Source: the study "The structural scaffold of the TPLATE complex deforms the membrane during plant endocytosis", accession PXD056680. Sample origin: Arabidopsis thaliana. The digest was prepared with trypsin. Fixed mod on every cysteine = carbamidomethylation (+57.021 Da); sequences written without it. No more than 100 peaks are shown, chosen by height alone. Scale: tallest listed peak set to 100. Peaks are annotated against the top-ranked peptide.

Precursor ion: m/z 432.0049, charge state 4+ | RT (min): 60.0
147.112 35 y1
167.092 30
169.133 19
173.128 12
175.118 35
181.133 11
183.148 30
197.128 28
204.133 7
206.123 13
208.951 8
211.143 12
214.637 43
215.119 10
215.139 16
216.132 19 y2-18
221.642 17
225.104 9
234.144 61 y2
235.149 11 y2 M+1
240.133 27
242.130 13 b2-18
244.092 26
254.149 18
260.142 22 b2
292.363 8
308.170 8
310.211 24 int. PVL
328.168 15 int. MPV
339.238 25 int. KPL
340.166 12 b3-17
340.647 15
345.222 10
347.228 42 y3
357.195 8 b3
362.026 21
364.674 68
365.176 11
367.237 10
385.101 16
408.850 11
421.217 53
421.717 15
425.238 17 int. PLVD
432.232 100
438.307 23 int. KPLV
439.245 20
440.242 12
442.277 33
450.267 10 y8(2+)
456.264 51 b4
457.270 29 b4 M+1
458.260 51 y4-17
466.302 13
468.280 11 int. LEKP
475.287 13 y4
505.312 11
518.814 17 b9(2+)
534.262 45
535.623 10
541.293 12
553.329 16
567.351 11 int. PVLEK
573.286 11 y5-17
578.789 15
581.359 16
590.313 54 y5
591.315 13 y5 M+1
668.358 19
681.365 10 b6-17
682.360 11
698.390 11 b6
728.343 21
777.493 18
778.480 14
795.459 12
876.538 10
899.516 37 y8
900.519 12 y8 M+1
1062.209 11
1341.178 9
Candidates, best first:
* KMPVLEKPLVDQLSK, probability 0.99
Modifications: none; Molecular formula: C78H137N19O22S; Mass error: -0.1 ppm; Intensity explained: 39%; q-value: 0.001; Neutral mass: 1723.990 Da; Residues whose order the peaks leave open: K1-M2, L5-E6, P8-L9